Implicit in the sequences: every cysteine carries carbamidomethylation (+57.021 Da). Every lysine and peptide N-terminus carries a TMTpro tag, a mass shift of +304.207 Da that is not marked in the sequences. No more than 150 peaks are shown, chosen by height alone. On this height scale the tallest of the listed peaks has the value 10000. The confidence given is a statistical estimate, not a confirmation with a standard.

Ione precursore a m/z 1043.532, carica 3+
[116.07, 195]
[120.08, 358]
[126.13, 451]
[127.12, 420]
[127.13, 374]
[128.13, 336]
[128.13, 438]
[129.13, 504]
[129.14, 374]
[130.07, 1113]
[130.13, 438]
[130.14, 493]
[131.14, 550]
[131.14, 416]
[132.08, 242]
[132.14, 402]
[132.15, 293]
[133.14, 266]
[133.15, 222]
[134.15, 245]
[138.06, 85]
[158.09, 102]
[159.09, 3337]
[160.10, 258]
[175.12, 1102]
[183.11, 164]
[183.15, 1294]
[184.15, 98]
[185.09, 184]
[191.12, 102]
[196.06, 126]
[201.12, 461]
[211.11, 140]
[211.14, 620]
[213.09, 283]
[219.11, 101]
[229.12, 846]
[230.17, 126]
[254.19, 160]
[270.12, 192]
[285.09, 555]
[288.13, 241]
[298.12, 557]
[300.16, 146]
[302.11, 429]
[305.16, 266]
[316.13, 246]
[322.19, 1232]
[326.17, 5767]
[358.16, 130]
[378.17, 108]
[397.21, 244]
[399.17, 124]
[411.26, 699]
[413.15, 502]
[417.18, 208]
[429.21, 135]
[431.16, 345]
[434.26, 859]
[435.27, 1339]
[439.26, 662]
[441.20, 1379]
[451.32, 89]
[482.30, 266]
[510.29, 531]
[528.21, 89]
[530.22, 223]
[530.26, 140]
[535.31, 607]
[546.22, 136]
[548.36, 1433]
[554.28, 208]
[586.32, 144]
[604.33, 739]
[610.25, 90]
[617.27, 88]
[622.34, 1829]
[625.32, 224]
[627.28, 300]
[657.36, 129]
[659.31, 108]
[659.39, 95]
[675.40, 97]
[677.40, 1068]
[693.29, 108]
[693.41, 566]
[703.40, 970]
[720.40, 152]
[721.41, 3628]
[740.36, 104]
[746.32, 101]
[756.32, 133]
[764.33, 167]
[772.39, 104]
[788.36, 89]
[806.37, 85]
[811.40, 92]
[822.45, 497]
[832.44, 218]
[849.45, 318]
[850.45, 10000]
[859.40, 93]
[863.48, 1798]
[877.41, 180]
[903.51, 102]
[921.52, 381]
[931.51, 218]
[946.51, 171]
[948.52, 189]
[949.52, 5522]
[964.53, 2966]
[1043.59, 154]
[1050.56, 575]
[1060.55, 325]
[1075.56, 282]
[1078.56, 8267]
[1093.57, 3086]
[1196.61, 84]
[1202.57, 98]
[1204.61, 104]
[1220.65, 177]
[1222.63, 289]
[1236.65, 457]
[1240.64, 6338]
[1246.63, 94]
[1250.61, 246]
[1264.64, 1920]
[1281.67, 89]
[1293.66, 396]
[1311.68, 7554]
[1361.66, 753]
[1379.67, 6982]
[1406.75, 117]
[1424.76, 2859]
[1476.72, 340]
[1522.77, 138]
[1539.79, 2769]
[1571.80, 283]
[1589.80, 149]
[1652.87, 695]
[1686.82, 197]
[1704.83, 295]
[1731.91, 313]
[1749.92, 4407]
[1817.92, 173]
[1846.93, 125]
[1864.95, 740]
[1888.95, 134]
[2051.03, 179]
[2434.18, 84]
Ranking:
#1 ETSVEVEWDPLDIAFETWEIIFR [secure, 99%]
Modified residues: only the fixed ones; Theoretical neutral mass: 3127.5715 Da; Intensity explained: 93%; Bond coverage: 22 of 22; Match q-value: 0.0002; Measured neutral mass: 3127.574 Da; Order taken from the database: none
Explained peaks:
| m/z | ion |
|---|---|
| 120.08 | immonium F |
| 126.13 | tag reporter |
| 127.12 | tag reporter |
| 127.13 | tag reporter |
| 128.13 | tag reporter |
| 128.13 | tag reporter |
| 129.13 | tag reporter |
| 129.14 | tag reporter |
| 130.13 | tag reporter |
| 130.14 | tag reporter |
| 131.14 | tag reporter |
| 131.14 | tag reporter |
| 132.14 | tag reporter |
| 132.15 | tag reporter |
| 133.14 | tag reporter |
| 133.15 | tag reporter |
| 134.15 | tag reporter |
| 158.09 | y1-NH3 |
| 159.09 | immonium W |
| 160.10 | immonium W iso1 |
| 175.12 | y1 |
| 183.15 | int. PL-CO |
| 184.15 | int. PL-CO iso1 |
| 185.09 | int. DP-CO |
| 191.12 | int. AF-CO |
| 201.12 | int. VE-CO |
| 211.11 | int. VE-H2O |
| 211.14 | int. PL |
| 213.09 | int. DP |
| 219.11 | int. AF |
| 229.12 | int. VE |
| 270.12 | int. TW-H2O |
| 288.13 | int. TW |
| 298.12 | int. EW-H2O |
| 300.16 | int. DIA |
| 302.11 | int. WD |
| 305.16 | y2-NH3 |
| 316.13 | int. EW |
| 322.19 | y2 |
| 326.17 | int. DPL |
| 358.16 | int. EVE |
| 378.17 | int. FET |
| 399.17 | int. WDP |
| 413.15 | int. EWD-H2O |
| 417.18 | int. ETW |
| 429.21 | int. WEI |
| 431.16 | int. EWD |
| 434.26 | b1 |
| 435.27 | y3 |
| 439.26 | int. PLDI |
| 441.20 | int. DPLD |
| 510.29 | int. PLDIA |
| 528.21 | int. EWDP |
| 530.22 | int. VEWD |
| 530.26 | int. TWEI |
| 535.31 | b2 |
| 546.22 | int. ETWE |
| 548.36 | y4 |
| 604.33 | b3-H2O |
| 622.34 | b3 |
| 657.36 | int. PLDIAF |
| 659.39 | y5-H2O |
| 677.40 | y5 |
| 693.41 | a4 |
| 703.40 | b4-H2O |
| 721.41 | b4 |
| 822.45 | a5 |
| 832.44 | b5-H2O |
| 850.45 | b5 |
| 863.48 | y6 |
| 921.52 | a6 |
| 931.51 | b6-H2O |
| 946.51 | y7-H2O |
| 949.52 | b6 |
| 964.53 | y7 |
| 1050.56 | a7 |
| 1060.55 | b7-H2O |
| 1075.56 | y8-H2O |
| 1078.56 | b7 |
| 1093.57 | y8 |
| 1222.63 | y9-H2O |
| 1236.65 | a8 |
| 1240.64 | y9 |
| 1246.63 | b8-H2O |
| 1264.64 | b8 |
| 1293.66 | y10-H2O |
| 1311.68 | y10 |
| 1361.66 | b9-H2O |
| 1379.67 | b9 |
| 1406.75 | y11-H2O |
| 1424.76 | y11 |
| 1476.72 | b10 |
| 1522.77 | y12-NH3 |
| 1539.79 | y12 |
| 1571.80 | b11-H2O |
| 1589.80 | b11 |
| 1652.87 | y13 |
| 1686.82 | b12-H2O |
| 1704.83 | b12 |
| 1731.91 | y14-H2O |
| 1749.92 | y14 |
| 1817.92 | b13 |
| 1846.93 | y15-H2O |
| 1864.95 | y15 |
| 1888.95 | b14 |
| 2051.03 | y16 |
| 2434.18 | b18-H2O |

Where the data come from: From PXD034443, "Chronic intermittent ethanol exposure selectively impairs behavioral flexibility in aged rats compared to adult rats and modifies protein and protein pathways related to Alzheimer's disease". Sample: Rattus norvegicus. Recorded for this sample: material: hippocampus; time: young adult (8 weeks old at start); tmt mix: ethanol gavage and water gavage rats; fraction: 2. Digestion of the proteins employed trypsin. Measurements were performed with Q Exactive HF as the instrument.